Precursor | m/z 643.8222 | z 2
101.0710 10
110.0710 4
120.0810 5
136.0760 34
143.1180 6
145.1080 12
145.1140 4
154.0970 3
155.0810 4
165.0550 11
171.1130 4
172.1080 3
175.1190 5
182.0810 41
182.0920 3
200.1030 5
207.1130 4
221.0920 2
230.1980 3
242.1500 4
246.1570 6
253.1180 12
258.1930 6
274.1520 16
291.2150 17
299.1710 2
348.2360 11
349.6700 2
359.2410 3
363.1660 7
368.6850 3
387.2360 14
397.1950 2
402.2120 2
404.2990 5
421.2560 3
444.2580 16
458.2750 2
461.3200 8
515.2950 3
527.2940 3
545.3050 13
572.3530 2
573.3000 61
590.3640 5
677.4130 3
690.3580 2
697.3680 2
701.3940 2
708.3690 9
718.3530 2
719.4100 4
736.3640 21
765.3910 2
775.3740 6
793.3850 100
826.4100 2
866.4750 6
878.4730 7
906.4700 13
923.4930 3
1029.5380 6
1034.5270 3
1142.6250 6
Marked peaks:
b6	793.39
b4	573.30
y1	182.08
imm. Y	136.08
b5	736.36
b1	274.15
b3	444.26
b2	387.24
a4	545.31
b7	906.47
y2	253.12
intact tag	145.11
imm. Q	101.07
a5	708.37
a7	878.47
y3-H2O	363.17
a1	246.16
b6-H2O	775.37
int(LG-CO)	143.12
int(QA)	200.10
int(LQ)	242.15
int(LG)	171.11
int(QA-CO)	172.11
b8	1034.53
a2	359.24
b5-H2O	718.35
int(GLQ)	299.17
int(YG)	221.09
a6	765.39
Top hit: (itraq4)-ELGEYGLQAY [confident]
Matched intensity: 74% | Bonds covered: 9 of 9 | Protein: Aldehyde dehydrogenase, mitochondrial (Aldh2, P47738) | Position in protein: 495-504 | Organism: Mus musculus | Measured neutral mass: 1285.630 Da | Termini: one end was not made by the enzyme | Order taken from the database: none

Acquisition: This one is from Mus musculus. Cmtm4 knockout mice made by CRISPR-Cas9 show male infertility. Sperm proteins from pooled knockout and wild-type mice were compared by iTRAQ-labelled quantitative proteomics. Sample conditions: material: sperm; itraq mix: Cmtm4 knockout and wild type. The proteins were cleaved with trypsin. The data come from Q Exactive.